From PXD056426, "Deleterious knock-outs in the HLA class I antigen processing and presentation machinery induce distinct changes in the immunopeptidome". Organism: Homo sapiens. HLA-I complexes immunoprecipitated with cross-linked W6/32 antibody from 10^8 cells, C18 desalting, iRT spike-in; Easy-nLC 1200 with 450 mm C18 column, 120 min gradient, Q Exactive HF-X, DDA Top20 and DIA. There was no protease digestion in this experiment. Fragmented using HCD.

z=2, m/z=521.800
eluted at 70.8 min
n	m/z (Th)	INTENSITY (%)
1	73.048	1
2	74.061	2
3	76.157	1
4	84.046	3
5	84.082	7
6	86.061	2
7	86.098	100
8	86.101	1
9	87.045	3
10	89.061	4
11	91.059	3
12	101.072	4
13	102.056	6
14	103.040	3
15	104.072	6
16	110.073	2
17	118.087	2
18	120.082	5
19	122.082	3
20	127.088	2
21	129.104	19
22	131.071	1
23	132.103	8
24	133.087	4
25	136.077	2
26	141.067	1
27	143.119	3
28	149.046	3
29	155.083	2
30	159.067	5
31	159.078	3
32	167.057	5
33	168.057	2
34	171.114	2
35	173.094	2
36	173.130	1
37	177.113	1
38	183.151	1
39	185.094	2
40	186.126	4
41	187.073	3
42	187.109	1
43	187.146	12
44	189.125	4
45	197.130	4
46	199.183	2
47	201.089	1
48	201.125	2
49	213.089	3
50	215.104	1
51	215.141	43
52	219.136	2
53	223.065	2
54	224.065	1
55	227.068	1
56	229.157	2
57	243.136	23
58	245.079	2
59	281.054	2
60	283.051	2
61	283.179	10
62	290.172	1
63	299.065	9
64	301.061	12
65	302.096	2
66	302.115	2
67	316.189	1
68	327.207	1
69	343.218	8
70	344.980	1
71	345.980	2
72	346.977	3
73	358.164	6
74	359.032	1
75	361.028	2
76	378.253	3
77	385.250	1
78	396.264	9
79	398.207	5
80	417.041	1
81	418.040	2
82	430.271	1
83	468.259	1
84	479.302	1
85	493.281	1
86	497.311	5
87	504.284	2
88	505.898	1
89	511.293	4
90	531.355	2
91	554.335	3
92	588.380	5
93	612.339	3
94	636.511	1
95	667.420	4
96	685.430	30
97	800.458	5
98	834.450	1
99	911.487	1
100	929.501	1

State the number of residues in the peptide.
Peptide length = 10 residues.

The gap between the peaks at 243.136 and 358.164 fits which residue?
With a residue mass of 115.027, aspartate (D) matches the gap of 115.028.

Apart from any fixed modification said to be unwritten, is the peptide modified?
Negative.

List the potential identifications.
IEDPGKLTGL 99%

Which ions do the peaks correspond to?
T immonium (74.061) | E-H2O immonium (84.046) | K-NH3 immonium (84.082) | L/I immonium (86.098) | E immonium (102.056) | PG-CO internal (127.088) | y1 (132.103) | TG-H2O internal (141.067) | PG internal (155.083) | TG internal (159.078) | y2-H2O (171.114) | DP-CO internal (185.094) | GK internal (186.126) | y2 (189.125) | DP internal (213.089) | a2 (215.141) | ED-H2O internal (227.068) | b2 (243.136) | ED internal (245.079) | PGK internal (283.179) | y3 (290.172) | y7++ (343.218) | b3 (358.164) | y4-H2O (385.250) | PGKL internal (396.264) | DPGK internal (398.207) | PGKLT internal (497.311) | y5 (531.355) | PGKLTG internal (554.335) | y6 (588.380) | y7-H2O (667.420) | y7 (685.430) | y8 (800.458) | b9 (911.487) | y9 (929.501)